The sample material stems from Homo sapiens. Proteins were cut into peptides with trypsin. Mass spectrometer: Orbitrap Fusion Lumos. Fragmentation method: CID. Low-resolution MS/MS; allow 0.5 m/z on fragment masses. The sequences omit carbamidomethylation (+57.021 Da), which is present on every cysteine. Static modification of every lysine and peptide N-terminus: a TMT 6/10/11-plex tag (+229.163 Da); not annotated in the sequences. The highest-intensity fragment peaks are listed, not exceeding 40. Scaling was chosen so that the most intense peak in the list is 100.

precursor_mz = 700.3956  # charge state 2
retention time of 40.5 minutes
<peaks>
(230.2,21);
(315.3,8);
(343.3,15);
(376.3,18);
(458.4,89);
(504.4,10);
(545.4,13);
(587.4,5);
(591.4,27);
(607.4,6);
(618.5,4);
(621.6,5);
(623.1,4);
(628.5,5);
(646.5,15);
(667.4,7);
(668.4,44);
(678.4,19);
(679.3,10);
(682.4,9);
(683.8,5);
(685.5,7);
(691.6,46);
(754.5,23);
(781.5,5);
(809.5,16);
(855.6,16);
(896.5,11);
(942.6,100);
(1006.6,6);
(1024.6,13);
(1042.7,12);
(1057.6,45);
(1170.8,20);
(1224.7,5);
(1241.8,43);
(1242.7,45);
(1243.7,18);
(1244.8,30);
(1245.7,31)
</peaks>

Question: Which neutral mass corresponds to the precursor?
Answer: Applying (m/z − 1.00728) × 2 yields 1398.777 Da.

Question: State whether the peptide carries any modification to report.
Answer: Nope.

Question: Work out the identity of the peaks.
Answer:
- a1, 315.3
- b1, 343.3
- y1, 376.3
- b2, 458.4
- y2, 504.4
- b3, 545.4
- y3, 591.4
- a4, 618.5
- b4-H2O, 628.5
- b4, 646.5
- parent-H2O^2+, 691.6
- y4, 754.5
- a5, 781.5
- b5, 809.5
- y5, 855.6
- b6, 896.5
- y6, 942.6
- b7-H2O, 1006.6
- b7, 1024.6
- y7, 1057.6

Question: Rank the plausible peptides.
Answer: LDSTYSQK
Confidence: firm, 99%

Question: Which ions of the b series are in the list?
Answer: b1, b2, b3, b4, b5, b6 and b7.

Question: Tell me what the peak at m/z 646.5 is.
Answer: mz=646.5; ion=b4; description=the first 4 residues (LDST), charge 1+